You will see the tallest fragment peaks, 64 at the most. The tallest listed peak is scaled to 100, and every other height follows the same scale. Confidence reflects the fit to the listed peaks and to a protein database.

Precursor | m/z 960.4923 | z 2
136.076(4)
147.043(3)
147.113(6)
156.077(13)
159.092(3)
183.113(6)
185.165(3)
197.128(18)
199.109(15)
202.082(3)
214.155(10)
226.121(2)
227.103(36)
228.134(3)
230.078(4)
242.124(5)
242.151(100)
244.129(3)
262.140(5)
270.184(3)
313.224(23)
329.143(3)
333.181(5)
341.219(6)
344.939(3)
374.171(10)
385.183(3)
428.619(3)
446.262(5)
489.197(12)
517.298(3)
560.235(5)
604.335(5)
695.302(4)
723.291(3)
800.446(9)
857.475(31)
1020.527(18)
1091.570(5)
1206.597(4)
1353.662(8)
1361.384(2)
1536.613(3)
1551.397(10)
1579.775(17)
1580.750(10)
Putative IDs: {"AGIVPEFDAYGPVSALADK": "secure"}
Elemental formula: C88H134N20O28
Calculated mass: 1918.9676 Da
Error: +1.3 ppm
Intensity explained: 81%
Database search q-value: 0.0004
Precursor neutral mass: 1918.970 Da
Termini: one end was not made by the enzyme
Order taken from the database: A1-I3, P5-E6, P12-V13
Assignments:
147.11,y1
262.14,y2
333.18,y3
446.26,y4
517.30,y5
604.34,y6
800.45,y8
857.48,y9
1020.53,y10
1091.57,y11
1206.60,y12
1353.66,y13
1579.78,y15
242.15,b3
341.22,b4
244.13,y2-H2O
214.16,a3
313.22,a4
197.13,internal VP
199.11,internal PE-CO
227.10,internal PE
270.18,internal GIV
374.17,internal PEF
489.20,internal PEFD
560.24,internal PEFDA
136.08,Y immonium

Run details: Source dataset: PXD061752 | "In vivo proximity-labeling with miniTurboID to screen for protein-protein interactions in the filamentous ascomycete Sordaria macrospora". Organism(s): Sordaria macrospora. Recorded for this sample: material: mycelium, biotin affinity-enriched proteins; medium: Biomalt maize medium. Digestion of the proteins employed trypsin. Which instrument? Q Exactive HF. Multiply charged fragments may be listed at their singly charged m/z, since the data were charge-deconvoluted.